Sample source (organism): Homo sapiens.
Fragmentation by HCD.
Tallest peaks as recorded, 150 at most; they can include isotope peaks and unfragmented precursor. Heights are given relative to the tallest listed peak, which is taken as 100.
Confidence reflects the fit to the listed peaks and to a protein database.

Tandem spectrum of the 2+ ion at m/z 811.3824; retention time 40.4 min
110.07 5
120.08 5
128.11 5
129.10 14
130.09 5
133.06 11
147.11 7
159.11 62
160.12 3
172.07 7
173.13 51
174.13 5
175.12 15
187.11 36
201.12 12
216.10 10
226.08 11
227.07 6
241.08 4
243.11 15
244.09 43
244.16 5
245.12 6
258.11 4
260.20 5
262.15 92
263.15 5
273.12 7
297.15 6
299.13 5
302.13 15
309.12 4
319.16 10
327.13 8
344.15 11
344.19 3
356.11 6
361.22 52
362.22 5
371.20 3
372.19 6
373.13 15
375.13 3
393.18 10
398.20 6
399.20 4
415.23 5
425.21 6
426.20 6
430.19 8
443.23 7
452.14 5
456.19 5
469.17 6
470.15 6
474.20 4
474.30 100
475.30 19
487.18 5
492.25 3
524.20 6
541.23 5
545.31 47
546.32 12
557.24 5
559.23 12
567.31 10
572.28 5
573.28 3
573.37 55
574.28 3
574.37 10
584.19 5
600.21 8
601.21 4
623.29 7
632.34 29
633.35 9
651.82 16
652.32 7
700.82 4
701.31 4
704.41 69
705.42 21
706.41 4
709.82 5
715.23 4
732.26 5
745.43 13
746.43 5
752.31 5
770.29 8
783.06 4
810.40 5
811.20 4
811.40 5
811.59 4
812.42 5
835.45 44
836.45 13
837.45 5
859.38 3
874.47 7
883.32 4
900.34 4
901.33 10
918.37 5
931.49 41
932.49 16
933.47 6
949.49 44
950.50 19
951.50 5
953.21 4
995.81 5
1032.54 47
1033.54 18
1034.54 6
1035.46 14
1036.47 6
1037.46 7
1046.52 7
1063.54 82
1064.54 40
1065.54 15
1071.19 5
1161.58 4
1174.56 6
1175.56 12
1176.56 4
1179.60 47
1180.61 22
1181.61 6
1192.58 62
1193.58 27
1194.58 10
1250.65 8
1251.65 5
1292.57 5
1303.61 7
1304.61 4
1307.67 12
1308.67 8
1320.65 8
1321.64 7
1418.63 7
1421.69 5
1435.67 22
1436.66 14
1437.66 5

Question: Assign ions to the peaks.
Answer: [(175.12, "y1"), (262.15, "y2"), (361.22, "y3"), (474.30, "y4"), (573.37, "y5"), (704.41, "y6"), (835.45, "y7"), (949.49, "y8"), (1063.54, "y9"), (1192.58, "y10"), (1320.65, "y11"), (1435.67, "y12"), (187.11, "b2"), (302.13, "b3"), (430.19, "b4"), (559.23, "b5"), (918.37, "b8"), (245.12, "y2-NH3"), (344.19, "y3-NH3"), (931.49, "y8-H2O"), (1046.52, "y9-NH3"), (1174.56, "y10-H2O"), (1175.56, "y10-NH3"), (1303.61, "y11-NH3"), (651.82, "y11-H2O++"), (1418.63, "y12-NH3"), (709.82, "y12-NH3++"), (541.23, "b5-H2O"), (900.34, "b8-H2O"), (901.33, "b8-NH3"), (159.11, "a2"), (216.10, "internal DQ-CO"), (244.09, "internal DQ"), (258.11, "internal QE"), (373.13, "internal DQE"), (487.18, "internal DQEN"), (160.12, "a2 iso1"), (263.15, "y2 iso1"), (362.22, "y3 iso1"), (475.30, "y4 iso1"), (574.37, "y5 iso1"), (652.32, "y11-H2O++ iso1"), (705.42, "y6 iso1"), (836.45, "y7 iso1"), (837.45, "y7 iso2"), (932.49, "y8-H2O iso1"), (950.50, "y8 iso1"), (951.50, "y8 iso2"), (1064.54, "y9 iso1"), (1065.54, "y9 iso2"), (1176.56, "y10-NH3 iso1"), (1193.58, "y10 iso1"), (1194.58, "y10 iso2"), (1304.61, "y11-NH3 iso1"), (1321.64, "y11 iso1"), (1436.66, "y12 iso1"), (1437.66, "y12 iso2")]

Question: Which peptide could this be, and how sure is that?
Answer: SVDQENNMMVLVSR - 99%

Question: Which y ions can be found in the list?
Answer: y1, y2, y3, y4, y5, y6, y7, y8, y9, y10, y11 and y12.

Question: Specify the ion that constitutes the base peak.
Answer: m/z 474.30 is assigned as y4, that is, the last 4 residues (LVSR), charge 1+.